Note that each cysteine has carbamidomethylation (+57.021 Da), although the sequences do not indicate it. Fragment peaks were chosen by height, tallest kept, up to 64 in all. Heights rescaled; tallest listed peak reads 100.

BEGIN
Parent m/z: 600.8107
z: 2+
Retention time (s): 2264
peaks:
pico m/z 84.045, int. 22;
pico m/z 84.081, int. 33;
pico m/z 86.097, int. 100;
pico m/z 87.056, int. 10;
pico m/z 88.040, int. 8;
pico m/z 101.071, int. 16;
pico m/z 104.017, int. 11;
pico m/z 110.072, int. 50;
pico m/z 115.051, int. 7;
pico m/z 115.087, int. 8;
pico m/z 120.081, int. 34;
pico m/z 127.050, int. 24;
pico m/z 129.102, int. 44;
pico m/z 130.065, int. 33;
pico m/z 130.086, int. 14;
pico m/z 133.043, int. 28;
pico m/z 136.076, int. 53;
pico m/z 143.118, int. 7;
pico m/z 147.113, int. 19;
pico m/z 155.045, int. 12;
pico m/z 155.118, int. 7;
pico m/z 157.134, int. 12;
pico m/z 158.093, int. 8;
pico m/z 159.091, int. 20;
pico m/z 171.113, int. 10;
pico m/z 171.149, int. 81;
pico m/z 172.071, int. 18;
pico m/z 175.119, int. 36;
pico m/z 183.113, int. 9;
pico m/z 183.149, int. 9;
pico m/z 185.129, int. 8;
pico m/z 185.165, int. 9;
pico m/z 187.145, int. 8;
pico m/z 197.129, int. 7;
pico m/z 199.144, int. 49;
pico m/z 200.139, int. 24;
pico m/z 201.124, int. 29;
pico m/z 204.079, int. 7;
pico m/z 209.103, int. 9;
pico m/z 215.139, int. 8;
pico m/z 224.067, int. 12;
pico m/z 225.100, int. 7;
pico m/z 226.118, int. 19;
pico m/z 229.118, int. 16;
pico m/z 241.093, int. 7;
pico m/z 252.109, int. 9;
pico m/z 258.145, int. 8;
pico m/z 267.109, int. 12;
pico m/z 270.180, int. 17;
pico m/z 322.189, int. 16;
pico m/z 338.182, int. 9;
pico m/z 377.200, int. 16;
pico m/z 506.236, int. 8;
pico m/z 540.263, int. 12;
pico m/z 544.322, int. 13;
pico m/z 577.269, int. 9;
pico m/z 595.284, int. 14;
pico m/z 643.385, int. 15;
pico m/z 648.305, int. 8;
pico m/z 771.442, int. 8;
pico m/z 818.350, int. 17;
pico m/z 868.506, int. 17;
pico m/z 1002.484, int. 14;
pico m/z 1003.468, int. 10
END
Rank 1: VVALYDYTEK
Confidence: 99%
Modified residues: none | Precursor mass error: -0.5 ppm | Protein's organism: Elysia crispata | Precursor neutral mass: 1199.607 Da
Matched peaks: 147.113 [y1+]; 377.200 [y3+]; 540.263 [y4+]; 818.350 [y6+]; 1002.484 [y8+]; 199.144 [b2+]; 270.180 [b3+]; 129.102 [y1-H2O+]; 130.086 [y1-NH3+]; 258.145 [y2-H2O+]; 171.149 [a2+]; 84.045 [imm E-H2O]; 84.081 [imm K-NH3]; 86.097 [imm L/I]; 88.040 [imm D]; 136.076 [imm Y]

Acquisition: Sample from Elysia crispata. Sample details: material: mucus; time: adult. Proteins were subjected to digestion with trypsin. Run on Q Exactive, fragmented with HCD.